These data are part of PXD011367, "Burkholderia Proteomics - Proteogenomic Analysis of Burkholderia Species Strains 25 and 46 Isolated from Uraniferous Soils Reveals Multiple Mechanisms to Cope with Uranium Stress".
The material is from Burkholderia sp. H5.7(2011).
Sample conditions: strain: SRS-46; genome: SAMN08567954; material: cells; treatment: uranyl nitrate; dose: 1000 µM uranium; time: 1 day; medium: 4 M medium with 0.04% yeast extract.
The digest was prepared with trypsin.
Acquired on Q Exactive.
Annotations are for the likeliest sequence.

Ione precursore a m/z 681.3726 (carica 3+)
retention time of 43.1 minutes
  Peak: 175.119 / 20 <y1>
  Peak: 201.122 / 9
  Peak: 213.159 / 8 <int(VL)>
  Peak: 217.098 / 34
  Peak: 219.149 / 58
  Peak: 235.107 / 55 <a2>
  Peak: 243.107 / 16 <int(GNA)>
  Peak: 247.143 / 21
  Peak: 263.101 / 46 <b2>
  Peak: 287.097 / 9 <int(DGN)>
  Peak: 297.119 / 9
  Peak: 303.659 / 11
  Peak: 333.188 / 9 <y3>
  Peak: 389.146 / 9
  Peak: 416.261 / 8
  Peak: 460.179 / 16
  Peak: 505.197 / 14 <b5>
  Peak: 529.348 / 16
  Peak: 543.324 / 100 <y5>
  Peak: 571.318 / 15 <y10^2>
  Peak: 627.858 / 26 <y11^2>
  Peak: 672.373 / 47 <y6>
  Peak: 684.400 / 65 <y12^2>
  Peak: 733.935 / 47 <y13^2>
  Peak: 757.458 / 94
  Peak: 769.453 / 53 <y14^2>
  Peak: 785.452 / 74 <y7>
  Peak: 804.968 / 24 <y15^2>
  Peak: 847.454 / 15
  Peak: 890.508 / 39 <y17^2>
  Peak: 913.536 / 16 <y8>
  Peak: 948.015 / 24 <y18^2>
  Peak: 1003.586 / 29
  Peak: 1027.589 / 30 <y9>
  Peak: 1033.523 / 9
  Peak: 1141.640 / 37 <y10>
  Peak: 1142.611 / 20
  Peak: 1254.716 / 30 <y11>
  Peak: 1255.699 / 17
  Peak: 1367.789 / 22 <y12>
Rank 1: FDGNAAVLLNNKLEPIGTR
Match confidence: 99%
Alternative assignments: none
Modifications: none | Molecular formula: C90H148N26O28 | Theoretical neutral mass: 2041.0956 Da | Precursor mass error: +0.2 ppm | Cleavages seen: 15 of 18 | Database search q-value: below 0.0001 | Precursor neutral mass: 2041.096 Da | Stretches of unproven order: G3-N4, P15-I16, G17-T18